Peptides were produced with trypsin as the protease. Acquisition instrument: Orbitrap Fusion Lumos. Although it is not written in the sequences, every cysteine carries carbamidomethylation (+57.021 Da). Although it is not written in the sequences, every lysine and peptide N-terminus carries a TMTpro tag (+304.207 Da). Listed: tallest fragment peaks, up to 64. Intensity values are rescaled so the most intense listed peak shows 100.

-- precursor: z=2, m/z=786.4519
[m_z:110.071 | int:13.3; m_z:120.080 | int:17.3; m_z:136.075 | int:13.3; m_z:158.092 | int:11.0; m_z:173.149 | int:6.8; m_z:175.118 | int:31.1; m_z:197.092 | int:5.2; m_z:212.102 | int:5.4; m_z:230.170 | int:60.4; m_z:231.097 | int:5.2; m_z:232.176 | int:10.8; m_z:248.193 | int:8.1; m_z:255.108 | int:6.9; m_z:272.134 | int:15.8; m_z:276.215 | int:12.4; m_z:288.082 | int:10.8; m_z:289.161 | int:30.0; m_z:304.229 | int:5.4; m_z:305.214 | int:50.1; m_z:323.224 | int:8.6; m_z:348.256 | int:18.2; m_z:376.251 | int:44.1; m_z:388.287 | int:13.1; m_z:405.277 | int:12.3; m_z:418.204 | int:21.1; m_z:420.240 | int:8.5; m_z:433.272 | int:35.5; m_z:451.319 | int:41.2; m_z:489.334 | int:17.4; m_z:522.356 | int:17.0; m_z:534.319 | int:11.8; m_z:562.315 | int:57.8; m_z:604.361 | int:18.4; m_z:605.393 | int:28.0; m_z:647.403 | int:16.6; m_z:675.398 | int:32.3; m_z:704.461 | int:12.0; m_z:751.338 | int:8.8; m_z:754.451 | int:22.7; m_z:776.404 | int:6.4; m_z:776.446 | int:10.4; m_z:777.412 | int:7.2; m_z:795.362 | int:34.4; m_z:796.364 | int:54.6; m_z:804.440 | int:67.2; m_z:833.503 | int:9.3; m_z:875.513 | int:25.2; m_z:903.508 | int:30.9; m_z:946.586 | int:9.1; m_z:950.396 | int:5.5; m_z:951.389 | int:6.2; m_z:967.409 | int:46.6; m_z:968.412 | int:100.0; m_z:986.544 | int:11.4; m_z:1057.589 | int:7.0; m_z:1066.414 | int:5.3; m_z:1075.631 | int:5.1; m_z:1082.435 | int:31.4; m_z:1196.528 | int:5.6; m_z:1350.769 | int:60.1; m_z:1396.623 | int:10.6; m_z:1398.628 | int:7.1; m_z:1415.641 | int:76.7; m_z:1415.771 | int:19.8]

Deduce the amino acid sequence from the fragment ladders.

The precursor is at m/z 786.4519, its charge is 2+, and its neutral mass is 1570.889 Da.

Starting from a proton (1.007), the b series reads from the N-terminus:
b1 433.272: +432.265 = Q with the terminal +304.21
b2 562.315: +129.043 = E
b3 675.398: +113.083 = L/I
b4 804.440: +129.042 = E
b5 903.508: +99.068 = V
(MH+ - H2O) less the final b ion: 650.38 = a stretch that the mass alone does not identify

Combined: QELEV{650.38}. These steps give only the mass of each gap. L stands for leucine or isoleucine, which have the same mass.

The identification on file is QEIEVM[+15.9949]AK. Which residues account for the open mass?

M[+15.9949]AK[+304.2071] weighs 650.375, for the gap of 650.38.
Its calculated mass is 1570.889 Da, and the precursor gives 1570.889.

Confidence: secure, 99%
Peak labels: y1 451.319, y2 522.356, b1 433.272, b2 562.315, b3 675.398, b4 804.440, b5 903.508, y3-CH4SO 605.393, y4-CH4SO 704.461, y5-CH4SO 833.503, y6-CH4SO 946.586, y7-CH4SO 1075.631, b6-CH4SO 986.544, b7-CH4SO 1057.589, a1 405.277, a2 534.319, a3 647.403, a4 776.446, a5 875.513, precursor-CH4SO(2+) 754.451, tag ion 305.214
Probable co-eluting peptide: ALDGDFTEENR (2+), giving y1 175.118, y2 289.161, y3 418.204, b2 489.334, b3 604.361, b5 776.404, y6 795.362, y8 967.409, y9 1082.435